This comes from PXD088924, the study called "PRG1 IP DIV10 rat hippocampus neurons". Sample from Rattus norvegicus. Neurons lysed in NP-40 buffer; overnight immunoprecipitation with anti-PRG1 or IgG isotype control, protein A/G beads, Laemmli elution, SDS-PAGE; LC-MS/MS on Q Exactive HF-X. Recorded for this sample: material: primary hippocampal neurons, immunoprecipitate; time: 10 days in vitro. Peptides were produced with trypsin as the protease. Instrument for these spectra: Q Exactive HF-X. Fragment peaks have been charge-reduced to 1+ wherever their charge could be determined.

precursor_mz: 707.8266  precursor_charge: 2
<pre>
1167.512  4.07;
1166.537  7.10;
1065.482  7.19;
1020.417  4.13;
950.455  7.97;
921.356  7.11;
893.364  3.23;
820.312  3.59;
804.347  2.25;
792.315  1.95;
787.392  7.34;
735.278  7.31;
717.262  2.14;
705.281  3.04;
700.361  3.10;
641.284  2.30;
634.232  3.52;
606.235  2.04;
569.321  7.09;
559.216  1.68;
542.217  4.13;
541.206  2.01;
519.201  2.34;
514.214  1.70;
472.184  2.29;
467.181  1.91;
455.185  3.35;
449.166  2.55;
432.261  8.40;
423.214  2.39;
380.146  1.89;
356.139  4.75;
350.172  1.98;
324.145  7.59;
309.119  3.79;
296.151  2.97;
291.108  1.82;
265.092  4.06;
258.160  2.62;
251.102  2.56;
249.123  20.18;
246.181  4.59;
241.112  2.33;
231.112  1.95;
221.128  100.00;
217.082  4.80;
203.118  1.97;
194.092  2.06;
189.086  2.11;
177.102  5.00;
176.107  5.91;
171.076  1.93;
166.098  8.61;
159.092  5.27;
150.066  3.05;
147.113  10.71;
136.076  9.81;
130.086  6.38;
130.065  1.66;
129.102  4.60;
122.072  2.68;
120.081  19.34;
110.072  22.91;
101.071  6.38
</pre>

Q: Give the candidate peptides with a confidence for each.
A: TFTDYAM[Oxidation]HWVK
Probability: 99%

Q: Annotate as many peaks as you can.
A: y1 (147.113); y2 (246.181); y3 (432.261); y4 (569.321); y6 (787.392); y7 (950.455); y8 (1065.482); y9 (1166.537); b2 (249.123); b3 (350.172); y1-H2O (129.102); y1-NH3 (130.086); b2-H2O (231.112); a2 (221.128); TD-CO internal (189.086); TD internal (217.082); HW-CO internal (296.151); HW internal (324.145); AM[Oxidation]H internal (356.139); TDY internal (380.146); HWV internal (423.214); YAM[Oxidation]H internal (519.201); AM[Oxidation]HW internal (542.217); imm. H (110.072); imm. F (120.081); imm. Y (136.076); imm. W (159.092)